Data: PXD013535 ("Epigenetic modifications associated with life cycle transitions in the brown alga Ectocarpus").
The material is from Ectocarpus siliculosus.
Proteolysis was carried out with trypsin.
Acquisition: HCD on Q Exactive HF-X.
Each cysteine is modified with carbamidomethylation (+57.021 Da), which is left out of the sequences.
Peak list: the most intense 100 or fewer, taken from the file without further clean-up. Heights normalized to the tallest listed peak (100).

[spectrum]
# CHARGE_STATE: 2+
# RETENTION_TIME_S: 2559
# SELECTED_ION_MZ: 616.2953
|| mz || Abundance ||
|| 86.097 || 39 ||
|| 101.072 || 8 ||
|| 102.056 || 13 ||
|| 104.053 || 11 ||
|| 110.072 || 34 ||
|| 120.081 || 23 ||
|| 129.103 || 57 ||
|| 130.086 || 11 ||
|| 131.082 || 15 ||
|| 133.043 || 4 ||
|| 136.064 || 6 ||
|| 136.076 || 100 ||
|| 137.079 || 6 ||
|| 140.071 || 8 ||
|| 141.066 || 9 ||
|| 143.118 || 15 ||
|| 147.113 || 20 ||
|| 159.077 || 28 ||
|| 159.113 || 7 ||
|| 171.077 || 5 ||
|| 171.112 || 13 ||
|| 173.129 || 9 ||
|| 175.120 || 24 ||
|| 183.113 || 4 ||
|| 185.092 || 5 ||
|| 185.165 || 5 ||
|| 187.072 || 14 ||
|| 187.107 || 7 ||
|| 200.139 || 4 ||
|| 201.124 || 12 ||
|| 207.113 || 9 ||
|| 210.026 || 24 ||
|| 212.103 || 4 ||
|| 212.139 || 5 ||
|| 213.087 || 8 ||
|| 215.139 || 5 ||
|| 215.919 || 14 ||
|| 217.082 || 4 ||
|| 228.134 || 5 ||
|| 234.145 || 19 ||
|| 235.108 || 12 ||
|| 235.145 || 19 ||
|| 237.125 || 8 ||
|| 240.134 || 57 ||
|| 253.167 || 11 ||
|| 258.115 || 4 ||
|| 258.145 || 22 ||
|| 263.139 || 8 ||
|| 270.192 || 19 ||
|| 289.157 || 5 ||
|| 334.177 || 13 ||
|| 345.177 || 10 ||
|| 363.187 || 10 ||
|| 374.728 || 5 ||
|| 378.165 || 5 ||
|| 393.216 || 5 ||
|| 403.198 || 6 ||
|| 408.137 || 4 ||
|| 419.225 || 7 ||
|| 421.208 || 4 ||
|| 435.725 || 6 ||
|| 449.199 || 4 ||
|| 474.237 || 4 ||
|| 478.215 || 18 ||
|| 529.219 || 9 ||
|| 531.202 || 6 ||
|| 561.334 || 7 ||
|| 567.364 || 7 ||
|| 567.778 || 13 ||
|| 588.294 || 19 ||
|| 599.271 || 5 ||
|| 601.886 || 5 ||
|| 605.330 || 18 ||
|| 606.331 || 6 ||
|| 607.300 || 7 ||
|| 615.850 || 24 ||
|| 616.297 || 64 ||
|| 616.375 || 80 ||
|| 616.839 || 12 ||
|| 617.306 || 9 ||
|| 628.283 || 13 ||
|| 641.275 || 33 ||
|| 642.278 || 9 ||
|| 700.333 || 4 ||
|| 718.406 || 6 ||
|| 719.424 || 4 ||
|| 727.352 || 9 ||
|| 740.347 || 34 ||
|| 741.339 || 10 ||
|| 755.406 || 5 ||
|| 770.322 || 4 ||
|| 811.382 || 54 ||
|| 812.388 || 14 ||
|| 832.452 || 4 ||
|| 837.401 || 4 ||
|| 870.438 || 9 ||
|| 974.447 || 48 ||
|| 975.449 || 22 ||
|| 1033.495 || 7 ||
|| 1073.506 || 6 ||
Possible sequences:
1. ASVYAVYDESK | firm
Modifications: none; Formula: C55H82N12O20; Precursor error: -0.6 ppm; Matched intensity: 55%; Backbone bonds with an ion: 9 of 10; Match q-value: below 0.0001; Protein's organism: Ectocarpus siliculosus; Order taken from the database: A1-S2
Peak identities:
mz,ion
102.056,imm. E
129.103,y1-H2O
130.086,y1-NH3
131.082,a2
136.076,imm. Y
137.079,imm. Y 13C
141.066,b2-H2O
143.118,internal AV-CO
147.113,y1
159.077,b2
159.113,internal SV-CO
171.112,internal AV
187.107,internal SV
207.113,internal YA-CO
217.082,internal ES
234.145,y2
235.108,internal YA
235.145,internal VY-CO
240.134,b3-H2O
258.145,b3
263.139,internal VY
334.177,internal VYA
345.177,y3-H2O
363.187,y3
378.165,internal VYD
393.216,a4
403.198,b4-H2O
408.137,internal YDE
421.208,b4
474.237,b5-H2O
478.215,y4
616.297,precursor++
641.275,y5
642.278,y5 13C
740.347,y6
811.382,y7
812.388,y7 13C
974.447,y8
975.449,y8 13C
1073.506,y9